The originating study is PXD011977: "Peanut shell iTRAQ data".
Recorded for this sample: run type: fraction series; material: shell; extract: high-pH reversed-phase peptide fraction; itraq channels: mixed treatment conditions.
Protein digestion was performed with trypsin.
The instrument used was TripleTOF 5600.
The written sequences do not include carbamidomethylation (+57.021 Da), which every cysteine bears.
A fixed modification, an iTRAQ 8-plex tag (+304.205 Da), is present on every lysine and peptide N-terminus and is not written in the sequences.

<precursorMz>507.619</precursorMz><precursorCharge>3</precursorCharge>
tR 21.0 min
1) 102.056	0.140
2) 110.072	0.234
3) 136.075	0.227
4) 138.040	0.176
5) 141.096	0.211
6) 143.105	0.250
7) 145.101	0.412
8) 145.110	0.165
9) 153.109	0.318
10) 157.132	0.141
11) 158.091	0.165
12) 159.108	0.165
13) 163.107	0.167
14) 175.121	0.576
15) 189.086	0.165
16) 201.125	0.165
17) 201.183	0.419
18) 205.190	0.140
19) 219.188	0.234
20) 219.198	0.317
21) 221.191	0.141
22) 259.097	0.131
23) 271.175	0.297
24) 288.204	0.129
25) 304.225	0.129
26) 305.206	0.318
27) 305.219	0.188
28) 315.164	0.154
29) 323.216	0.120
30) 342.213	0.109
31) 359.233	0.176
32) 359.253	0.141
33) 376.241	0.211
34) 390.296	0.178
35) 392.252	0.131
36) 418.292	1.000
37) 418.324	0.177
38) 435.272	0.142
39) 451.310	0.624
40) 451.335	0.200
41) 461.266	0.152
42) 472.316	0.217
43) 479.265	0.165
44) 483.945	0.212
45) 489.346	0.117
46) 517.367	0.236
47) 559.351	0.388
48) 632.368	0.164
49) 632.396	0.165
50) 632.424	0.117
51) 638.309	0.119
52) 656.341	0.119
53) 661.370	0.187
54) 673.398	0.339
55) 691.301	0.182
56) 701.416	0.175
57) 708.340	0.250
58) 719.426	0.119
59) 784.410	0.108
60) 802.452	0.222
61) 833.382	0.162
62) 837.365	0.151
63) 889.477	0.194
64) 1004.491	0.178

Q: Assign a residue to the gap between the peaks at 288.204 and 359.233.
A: The gap is 71.029, which matches alanine (A), residue mass 71.037.

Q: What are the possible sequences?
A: LVDSENSLAIR
Estimated probability: 99%

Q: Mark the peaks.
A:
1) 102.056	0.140 [immonium E]
2) 110.072	0.234 [?]
3) 136.075	0.227 [?]
4) 138.040	0.176 [?]
5) 141.096	0.211 [?]
6) 143.105	0.250 [?]
7) 145.101	0.412 [?]
8) 145.110	0.165 [?]
9) 153.109	0.318 [?]
10) 157.132	0.141 [?]
11) 158.091	0.165 [y1-NH3]
12) 159.108	0.165 [?]
13) 163.107	0.167 [?]
14) 175.121	0.576 [y1]
15) 189.086	0.165 [?]
16) 201.125	0.165 [?]
17) 201.183	0.419 [?]
18) 205.190	0.140 [?]
19) 219.188	0.234 [?]
20) 219.198	0.317 [?]
21) 221.191	0.141 [?]
22) 259.097	0.131 [?]
23) 271.175	0.297 [y2-NH3]
24) 288.204	0.129 [y2]
25) 304.225	0.129 [?]
26) 305.206	0.318 [?]
27) 305.219	0.188 [?]
28) 315.164	0.154 [internal-NSL]
29) 323.216	0.120 [?]
30) 342.213	0.109 [y3-NH3]
31) 359.233	0.176 [y3]
32) 359.253	0.141 [?]
33) 376.241	0.211 [?]
34) 390.296	0.178 [a1]
35) 392.252	0.131 [?]
36) 418.292	1.000 [b1]
37) 418.324	0.177 [?]
38) 435.272	0.142 [?]
39) 451.310	0.624 [?]
40) 451.335	0.200 [?]
41) 461.266	0.152 [?]
42) 472.316	0.217 [y4]
43) 479.265	0.165 [?]
44) 483.945	0.212 [?]
45) 489.346	0.117 [?]
46) 517.367	0.236 [b2]
47) 559.351	0.388 [y5]
48) 632.368	0.164 [?]
49) 632.396	0.165 [b3]
50) 632.424	0.117 [?]
51) 638.309	0.119 [?]
52) 656.341	0.119 [?]
53) 661.370	0.187 [?]
54) 673.398	0.339 [y6]
55) 691.301	0.182 [?]
56) 701.416	0.175 [b4-H2O]
57) 708.340	0.250 [?]
58) 719.426	0.119 [b4]
59) 784.410	0.108 [y7-H2O]
60) 802.452	0.222 [y7]
61) 833.382	0.162 [?]
62) 837.365	0.151 [?]
63) 889.477	0.194 [y8]
64) 1004.491	0.178 [y9]

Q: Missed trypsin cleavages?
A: Zero.

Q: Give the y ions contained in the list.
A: y1, y2, y3, y4, y5, y6, y7, y8 and y9.

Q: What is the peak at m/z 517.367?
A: Peak m/z 517.367 -> b2: the first 2 residues (LV), charge 1+.